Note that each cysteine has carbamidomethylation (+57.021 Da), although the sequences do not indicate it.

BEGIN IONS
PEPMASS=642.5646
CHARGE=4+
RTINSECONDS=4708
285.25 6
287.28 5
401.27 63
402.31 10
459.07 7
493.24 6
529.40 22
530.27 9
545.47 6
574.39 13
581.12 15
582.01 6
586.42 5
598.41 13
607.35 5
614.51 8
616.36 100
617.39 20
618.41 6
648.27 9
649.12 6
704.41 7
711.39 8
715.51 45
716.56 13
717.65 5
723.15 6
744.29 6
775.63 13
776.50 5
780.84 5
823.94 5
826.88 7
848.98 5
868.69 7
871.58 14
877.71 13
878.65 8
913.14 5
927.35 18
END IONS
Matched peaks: 401.27 -> y3 | 529.40 -> y4 | 616.36 -> y5 | 715.51 -> y6 | 871.58 -> y8 | 581.12 -> y11^2 | 285.25 -> b3 | 574.39 -> b10^2 | 704.41 -> b12^2 | 775.63 -> b14^2 | 848.98 -> b15^2 | 877.71 -> b16^2 | 927.35 -> b17^2 | 287.28 -> y2-NH3 | 598.41 -> y5-H2O | 402.31 -> y3 13C | 530.27 -> y4 13C | 617.39 -> y5 13C | 716.56 -> y6 13C
Possible sequences:
#1 VANILHDDCAFLAAFGVVSKPER plus a calcium ion in place of two protons (+37.947 Da), site not determined - high

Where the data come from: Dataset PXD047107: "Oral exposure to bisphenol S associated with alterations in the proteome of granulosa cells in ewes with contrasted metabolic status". In terms of species, the sample is from Ovis aries. Sample details: strain: Ile-de-France; material: granulosa cells from preovulatory follicles; fraction: gel band 3. Enzymatic digestion was performed using trypsin. For these measurements the instrument was LTQ Orbitrap Velos. Fragment m/z values are accurate only to about 0.5.